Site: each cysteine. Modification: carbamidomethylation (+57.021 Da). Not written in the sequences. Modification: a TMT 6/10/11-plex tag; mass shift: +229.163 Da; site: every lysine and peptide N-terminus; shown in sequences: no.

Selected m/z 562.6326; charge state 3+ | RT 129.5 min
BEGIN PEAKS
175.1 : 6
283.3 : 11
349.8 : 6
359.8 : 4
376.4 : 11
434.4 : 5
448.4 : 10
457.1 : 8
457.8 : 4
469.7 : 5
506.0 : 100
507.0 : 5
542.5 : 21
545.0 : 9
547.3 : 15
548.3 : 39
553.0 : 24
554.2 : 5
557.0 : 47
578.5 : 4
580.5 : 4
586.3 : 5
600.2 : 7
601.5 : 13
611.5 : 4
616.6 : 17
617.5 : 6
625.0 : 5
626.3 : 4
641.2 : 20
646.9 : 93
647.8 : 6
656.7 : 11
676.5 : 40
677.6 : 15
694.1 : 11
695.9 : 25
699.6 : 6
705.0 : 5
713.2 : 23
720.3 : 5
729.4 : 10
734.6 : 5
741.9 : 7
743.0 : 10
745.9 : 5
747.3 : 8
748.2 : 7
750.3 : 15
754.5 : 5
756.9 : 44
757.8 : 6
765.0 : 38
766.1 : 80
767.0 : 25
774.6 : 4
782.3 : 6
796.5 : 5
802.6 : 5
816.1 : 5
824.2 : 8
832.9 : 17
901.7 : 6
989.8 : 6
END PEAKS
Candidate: AFPAWADTSILSR, carrying a sodium ion in place of a proton (+21.982 Da) at an undetermined site
Confidence in the match: 40%
Fragment annotation: 175.1 (y1), 448.4 (b2), 506.0 (b7 2+), 547.3 (b8-H2O 2+), 616.6 (b4), 617.5 (b4 M+1), 656.7 (b10 2+), 676.5 (y6), 677.6 (y6 M+1), 713.2 (b11 2+), 756.9 (b12 2+), 802.6 (b5)

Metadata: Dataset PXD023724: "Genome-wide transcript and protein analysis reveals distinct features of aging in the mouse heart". The sample was taken from Mus musculus. Experimental condition: strain: Diversity Outbred; material: heart; mixed in run: 10 mice of ages 6, 12 and 18 months, both sexes. The proteins had been digested by trypsin. Fragmentation by CID; spectra measured on Orbitrap Fusion. Fragments were measured at unit resolution, so match them within 0.5 m/z.